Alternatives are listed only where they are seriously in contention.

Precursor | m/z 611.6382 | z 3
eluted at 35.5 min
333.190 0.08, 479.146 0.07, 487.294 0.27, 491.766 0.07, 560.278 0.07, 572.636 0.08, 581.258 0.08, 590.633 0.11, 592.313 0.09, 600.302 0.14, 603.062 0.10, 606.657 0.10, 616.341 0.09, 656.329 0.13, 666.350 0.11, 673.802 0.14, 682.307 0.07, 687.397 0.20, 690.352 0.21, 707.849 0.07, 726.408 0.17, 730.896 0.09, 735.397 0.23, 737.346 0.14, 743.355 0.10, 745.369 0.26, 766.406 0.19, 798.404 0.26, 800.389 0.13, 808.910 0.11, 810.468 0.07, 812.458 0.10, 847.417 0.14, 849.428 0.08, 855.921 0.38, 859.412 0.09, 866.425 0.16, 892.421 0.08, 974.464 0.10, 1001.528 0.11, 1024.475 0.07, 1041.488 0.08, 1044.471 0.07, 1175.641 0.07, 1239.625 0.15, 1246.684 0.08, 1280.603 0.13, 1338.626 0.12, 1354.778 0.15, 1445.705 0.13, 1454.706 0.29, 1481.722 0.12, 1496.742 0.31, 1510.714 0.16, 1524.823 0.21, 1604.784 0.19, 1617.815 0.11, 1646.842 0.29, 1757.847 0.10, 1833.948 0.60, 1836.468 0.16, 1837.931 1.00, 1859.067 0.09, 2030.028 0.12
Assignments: y7 (812.458), y12 (1354.778), y13^2 (735.397), y14^2 (808.910), y15^2 (866.425), b4 (479.146), b14^2 (800.389), y6-H2O (666.350), y9-H2O^2 (491.766), y13-H2O^2 (726.408), b13-H2O (1510.714)
Call: TDM(ox)DQIITSKEHLASK, probability 90%
Modified residues: oxidation on M3 | Calculated monoisotopic mass: 1831.8986 Da | Intensity explained: 14% | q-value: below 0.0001 | Source protein: Protein Niban 2 (NIBAN2, Q96TA1)

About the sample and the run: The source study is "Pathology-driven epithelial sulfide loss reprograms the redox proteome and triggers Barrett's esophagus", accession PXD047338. Taxon: Homo sapiens. The sample was digested using trypsin. The measurements were made on timsTOF Pro 2.